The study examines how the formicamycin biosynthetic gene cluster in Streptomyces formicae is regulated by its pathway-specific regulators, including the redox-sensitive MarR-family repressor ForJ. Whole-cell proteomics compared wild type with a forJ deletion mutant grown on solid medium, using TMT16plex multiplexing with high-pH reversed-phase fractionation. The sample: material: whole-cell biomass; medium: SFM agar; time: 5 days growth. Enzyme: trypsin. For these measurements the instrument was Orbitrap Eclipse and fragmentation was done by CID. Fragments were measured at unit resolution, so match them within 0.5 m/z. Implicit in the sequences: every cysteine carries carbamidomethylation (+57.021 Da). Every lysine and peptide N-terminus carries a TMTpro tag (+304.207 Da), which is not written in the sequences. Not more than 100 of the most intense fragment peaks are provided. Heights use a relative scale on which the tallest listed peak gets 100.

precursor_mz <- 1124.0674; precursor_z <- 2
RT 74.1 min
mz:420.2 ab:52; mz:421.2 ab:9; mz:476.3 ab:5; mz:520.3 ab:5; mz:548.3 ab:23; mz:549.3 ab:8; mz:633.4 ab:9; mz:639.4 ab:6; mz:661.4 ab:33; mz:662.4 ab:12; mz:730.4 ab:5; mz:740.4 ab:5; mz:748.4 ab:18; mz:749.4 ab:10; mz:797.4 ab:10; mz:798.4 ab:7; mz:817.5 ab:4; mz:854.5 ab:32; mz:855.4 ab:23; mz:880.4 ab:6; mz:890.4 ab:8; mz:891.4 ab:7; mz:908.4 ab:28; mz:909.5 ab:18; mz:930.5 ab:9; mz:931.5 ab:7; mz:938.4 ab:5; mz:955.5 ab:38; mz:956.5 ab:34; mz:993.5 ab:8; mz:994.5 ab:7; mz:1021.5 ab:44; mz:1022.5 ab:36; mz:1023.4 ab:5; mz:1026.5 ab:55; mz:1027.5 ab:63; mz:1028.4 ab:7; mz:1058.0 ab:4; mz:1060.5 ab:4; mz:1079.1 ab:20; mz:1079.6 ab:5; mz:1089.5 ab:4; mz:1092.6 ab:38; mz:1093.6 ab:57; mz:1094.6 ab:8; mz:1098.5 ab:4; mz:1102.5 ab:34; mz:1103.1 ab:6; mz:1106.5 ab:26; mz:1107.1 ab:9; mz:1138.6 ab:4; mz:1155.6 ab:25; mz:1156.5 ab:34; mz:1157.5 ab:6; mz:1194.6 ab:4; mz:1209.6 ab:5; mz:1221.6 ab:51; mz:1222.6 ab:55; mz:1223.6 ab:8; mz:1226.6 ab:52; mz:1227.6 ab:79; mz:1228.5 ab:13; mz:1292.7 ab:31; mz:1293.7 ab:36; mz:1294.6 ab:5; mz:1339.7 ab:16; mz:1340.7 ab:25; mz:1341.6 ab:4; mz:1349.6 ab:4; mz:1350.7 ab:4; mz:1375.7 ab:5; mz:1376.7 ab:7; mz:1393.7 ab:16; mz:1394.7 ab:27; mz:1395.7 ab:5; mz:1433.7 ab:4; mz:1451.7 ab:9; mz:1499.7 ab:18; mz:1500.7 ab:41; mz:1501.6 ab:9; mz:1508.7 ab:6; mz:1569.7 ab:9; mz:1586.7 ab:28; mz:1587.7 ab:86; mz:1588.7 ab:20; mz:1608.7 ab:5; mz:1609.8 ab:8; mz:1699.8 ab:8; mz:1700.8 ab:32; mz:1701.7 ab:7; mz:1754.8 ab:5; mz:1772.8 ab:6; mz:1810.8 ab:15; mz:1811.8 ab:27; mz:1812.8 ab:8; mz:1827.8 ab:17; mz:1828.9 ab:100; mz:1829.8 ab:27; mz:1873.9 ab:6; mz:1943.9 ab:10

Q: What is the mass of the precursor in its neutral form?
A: Neutral mass: 2246.120 Da; formula: (m/z − 1.00728) × 2.

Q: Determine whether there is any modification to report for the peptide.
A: No, none.

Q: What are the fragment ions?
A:
mz,ion
476.3,y4+
639.4,y5+ +Y
740.4,y6+ +T
797.4,y7+ +G
854.5,y8+ +G
955.5,y9+ +T
1026.5,y10+ +A
1155.6,y11+ +E
1226.6,y12+ +A
1339.7,y13+ +I
1499.7,y14+ +C
1586.7,y15+ +S
1699.8,y16+ +L
1827.8,y17+ +Q
420.2,b1+ +D
548.3,b2+ +Q
661.4,b3+ +L
748.4,b4+ +S
908.4,b5+ +C
1021.5,b6+ +I
1092.6,b7+ +A
1221.6,b8+ +E
1292.7,b9+ +A
1393.7,b10+ +T
1608.7,b13+ +GGT
938.4,y9-NH3+
1138.6,y11-NH3+
1209.6,y12-NH3+
1569.7,y15-NH3+
730.4,b4-H2O+
890.4,b5-H2O+
1375.7,b10-H2O+
1376.7,b10-NH3+
1433.7,b11-NH3+
1754.8,b14-NH3+
520.3,a2+
633.4,a3+
880.4,a5+
993.5,a6+
421.2,b1+ M+1
549.3,b2+ M+1
662.4,b3+ M+1
749.4,b4+ M+1
909.5,b5+ M+1
1022.5,b6+ M+1

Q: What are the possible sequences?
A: DQLSCIAEATGGTYTSIR
ID confidence: firm, 99%
Alternatives: none in contention

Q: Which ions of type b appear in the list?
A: b1, b2, b3, b4, b5, b6, b7, b8, b9, b10 and b13.

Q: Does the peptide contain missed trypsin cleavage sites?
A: Missed sites: 0.